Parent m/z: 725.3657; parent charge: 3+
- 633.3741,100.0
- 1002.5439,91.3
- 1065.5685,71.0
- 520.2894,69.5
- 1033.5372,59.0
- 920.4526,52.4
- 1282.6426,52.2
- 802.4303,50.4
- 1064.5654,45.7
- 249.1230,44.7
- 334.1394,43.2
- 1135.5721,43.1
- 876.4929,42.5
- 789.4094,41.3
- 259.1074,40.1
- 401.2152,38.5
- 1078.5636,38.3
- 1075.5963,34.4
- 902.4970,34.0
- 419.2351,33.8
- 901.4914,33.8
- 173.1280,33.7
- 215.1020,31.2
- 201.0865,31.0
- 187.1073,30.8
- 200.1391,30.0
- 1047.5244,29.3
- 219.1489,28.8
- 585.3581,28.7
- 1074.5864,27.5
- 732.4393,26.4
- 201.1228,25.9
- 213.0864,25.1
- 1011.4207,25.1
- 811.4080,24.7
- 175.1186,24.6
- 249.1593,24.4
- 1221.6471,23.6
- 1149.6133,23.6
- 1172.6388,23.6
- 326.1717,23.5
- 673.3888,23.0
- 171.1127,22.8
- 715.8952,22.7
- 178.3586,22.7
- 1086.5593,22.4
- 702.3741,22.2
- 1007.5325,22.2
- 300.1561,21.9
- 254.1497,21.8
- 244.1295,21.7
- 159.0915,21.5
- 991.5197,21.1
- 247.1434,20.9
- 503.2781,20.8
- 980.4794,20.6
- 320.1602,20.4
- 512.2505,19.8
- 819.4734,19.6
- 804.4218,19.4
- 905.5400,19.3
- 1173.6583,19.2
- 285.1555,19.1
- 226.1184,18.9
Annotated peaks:
- y1, 175.1186
- y4, 520.2894
- y5, 633.3741
- y6, 732.4393
- y7, 819.4734
- y8, 876.4929
- y9, 991.5197
- y11, 1135.5721
- y12, 1282.6426
- b2, 215.1020
- y15-NH3²⁺, 811.4080
- a2, 187.1073
- a3, 244.1295
Sequences that fit: {"VDGTYDKIFGSDGSVITMLR": 0.99}
Modifications: none; Elemental formula: C95H152N24O32S; Theoretical neutral mass: 2173.0725 Da; Share of listed intensity explained: 24%; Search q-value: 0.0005; Measured neutral mass: 2173.075 Da; Residues the ladder does not order: V1-D2, G3-I8, G10-S11, T17-L19

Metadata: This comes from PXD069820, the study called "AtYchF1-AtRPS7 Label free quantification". Sample source (organism): Arabidopsis thaliana. Experimental condition: material: whole seedlings; time: 11 days old. Proteins were subjected to digestion with trypsin. Precursors were fragmented using HCD; instrument: Orbitrap Fusion Lumos.